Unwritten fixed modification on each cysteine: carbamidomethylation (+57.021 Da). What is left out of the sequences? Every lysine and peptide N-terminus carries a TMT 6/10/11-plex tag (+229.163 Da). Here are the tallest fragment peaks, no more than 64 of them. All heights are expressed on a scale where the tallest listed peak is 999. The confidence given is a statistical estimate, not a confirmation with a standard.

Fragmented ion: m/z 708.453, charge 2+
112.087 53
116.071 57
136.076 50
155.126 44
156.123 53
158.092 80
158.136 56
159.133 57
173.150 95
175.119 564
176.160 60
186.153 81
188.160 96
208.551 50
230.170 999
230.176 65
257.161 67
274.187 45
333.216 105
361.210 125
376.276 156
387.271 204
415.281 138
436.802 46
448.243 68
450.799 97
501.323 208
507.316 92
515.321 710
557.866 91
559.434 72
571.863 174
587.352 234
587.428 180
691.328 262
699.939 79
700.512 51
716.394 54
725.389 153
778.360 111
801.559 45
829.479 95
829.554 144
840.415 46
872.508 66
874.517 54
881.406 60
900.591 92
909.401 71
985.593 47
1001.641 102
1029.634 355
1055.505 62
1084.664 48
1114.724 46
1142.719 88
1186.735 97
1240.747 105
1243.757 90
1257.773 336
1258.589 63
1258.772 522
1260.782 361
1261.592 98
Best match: KIEAEIVR
Match confidence: 99%
Monoisotopic mass: 1414.8913 Da
Backbone bonds with an ion: 7 of 7
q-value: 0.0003
Precursor neutral mass: 1414.891 Da
Stretches of unproven order: none
Labelled peaks: 175.119 = y_1, 274.187 = y_2, 387.271 = y_3, 587.352 = y_5, 716.394 = y_6, 829.479 = y_7, 587.428 = b_1, 700.512 = b_2, 829.554 = b_3, 900.591 = b_4, 450.799 = b_4 2+, 1029.634 = b_5, 515.321 = b_5 2+, 1142.719 = b_6, 571.863 = b_6 2+, 158.092 = y_1-NH3, 257.161 = y_2-NH3, 559.434 = a_1, 801.559 = a_3, 1001.641 = a_5, 1114.724 = a_6, 699.939 = precursor-NH3 2+, 112.087 = Imm-R-NH3, 230.170 = whole tag
Apparently also in the isolation window: MSQDSMMK, 2+, precursor 708.36. Ions: 376.276 = y_1, 448.243 = b_2, 507.316 = y_2, 691.328 = b_4, 725.389 = y_4, 778.360 = b_5, 840.415 = y_5, 909.401 = b_6, 1055.505 = y_7

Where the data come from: Biological source: Homo sapiens. The sample: run type: fraction series; material: cells; fraction: 4. The peptides result from digestion with trypsin. Instrument: Q Exactive HF (fragmentation by HCD).